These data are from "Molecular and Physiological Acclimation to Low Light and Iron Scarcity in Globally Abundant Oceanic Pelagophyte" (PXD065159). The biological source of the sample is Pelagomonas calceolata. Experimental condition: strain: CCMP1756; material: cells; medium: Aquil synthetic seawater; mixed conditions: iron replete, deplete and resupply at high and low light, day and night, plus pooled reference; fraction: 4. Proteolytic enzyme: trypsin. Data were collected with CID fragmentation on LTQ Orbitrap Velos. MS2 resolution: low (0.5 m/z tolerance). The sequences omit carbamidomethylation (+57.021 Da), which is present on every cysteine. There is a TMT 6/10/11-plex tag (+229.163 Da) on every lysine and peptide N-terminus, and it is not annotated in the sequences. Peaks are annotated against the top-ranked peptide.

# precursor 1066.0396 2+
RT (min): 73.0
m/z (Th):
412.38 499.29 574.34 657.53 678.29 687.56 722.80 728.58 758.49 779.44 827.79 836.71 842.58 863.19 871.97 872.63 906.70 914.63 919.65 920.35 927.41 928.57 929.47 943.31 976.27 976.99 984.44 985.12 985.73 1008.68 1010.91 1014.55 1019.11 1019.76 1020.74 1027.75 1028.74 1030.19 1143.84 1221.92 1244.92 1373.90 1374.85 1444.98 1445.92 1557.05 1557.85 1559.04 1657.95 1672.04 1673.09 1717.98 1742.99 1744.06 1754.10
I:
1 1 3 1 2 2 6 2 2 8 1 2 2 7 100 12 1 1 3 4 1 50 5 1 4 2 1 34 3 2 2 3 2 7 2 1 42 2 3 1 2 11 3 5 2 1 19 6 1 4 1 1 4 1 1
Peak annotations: 574.34 is y6, 687.56 is y7 +I, 842.58 is b6, 1014.55 is b8 +GD, 1143.84 is b9 +E, 1244.92 is b10 +T, 1373.90 is b11 +E, 1444.98 is b12 +A, 1557.85 is b13 +I, 1672.04 is b14 +N, 1742.99 is b15 +A, 1374.85 is b11 M+1, 1445.92 is b12 M+1, 1559.04 is b13 M+1, 1673.09 is b14 M+1, 1744.06 is b15 M+1
Peptide candidates:
#1 ALQDANGDETEAINALLSG 0.90
Modifications: only the fixed ones
Elemental formula: C86[13C]4H148N23[15N]O35
Precursor mass error: +0.1 ppm
Intensity explained: 18%
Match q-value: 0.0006
From protein: E2 ubiquitin-conjugating enzyme (PCAL00307_LOCUS18166, A0A7S4A4F6)
Protein's organism: Pelagomonas calceolata
Measured neutral mass: 2130.065 Da